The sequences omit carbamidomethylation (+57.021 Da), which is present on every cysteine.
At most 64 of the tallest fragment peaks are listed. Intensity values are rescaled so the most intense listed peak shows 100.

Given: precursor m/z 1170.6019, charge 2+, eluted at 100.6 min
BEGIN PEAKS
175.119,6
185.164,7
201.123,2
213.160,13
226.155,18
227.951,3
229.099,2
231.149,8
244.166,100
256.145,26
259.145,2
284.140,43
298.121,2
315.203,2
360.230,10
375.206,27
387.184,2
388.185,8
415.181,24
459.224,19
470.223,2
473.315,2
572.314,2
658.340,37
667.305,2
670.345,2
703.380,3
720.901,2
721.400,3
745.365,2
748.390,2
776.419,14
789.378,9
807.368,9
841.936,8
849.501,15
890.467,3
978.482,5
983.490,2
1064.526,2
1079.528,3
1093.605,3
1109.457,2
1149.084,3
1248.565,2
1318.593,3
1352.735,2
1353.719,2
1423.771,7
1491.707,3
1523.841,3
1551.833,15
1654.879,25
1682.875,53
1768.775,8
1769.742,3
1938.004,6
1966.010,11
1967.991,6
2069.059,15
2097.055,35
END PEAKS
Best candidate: LVFLGYRPFGTTAQMPWMPK
How sure: 99%
Modified residues: none | Error: -2.8 ppm | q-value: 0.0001 | Protein: Glutamate--cysteine ligase (MXAN_5806, Q1D080) | Location: 136-155 | Species: Myxococcus xanthus | Observed mass: 2339.189 Da
Peak assignments: 244.166 [y2], 1682.875 [b15], 284.140 [int. PW], 658.340 [y5], 2097.055 [b18], 375.206 [y3], 256.145 [int. PW-CO], 1654.879 [a15], 415.181 [int. MPW], 226.155 [y2-H2O], 2069.059 [a18], 849.501 [b7], 1551.833 [b14], 776.419 [b14++], 213.160 [b2], 1966.010 [b17], 360.230 [b3], 789.378 [y6], 841.936 [b15++], 185.164 [a2], 1423.771 [b13], 1938.004 [a17], 703.380 [b13-H2O++], 1093.605 [b9], 1491.707 [y13], 890.467 [b16++], 1523.841 [a14], 473.315 [b4], 1352.735 [b12], 1064.526 [y18++], 229.099 [int. MP]

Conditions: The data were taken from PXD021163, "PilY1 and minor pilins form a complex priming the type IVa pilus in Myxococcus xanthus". The sample is from Myxococcus xanthus DK 1622. Sample details: strain: DK1622 derivative. Cleaved with trypsin. MS instrument: Q Exactive.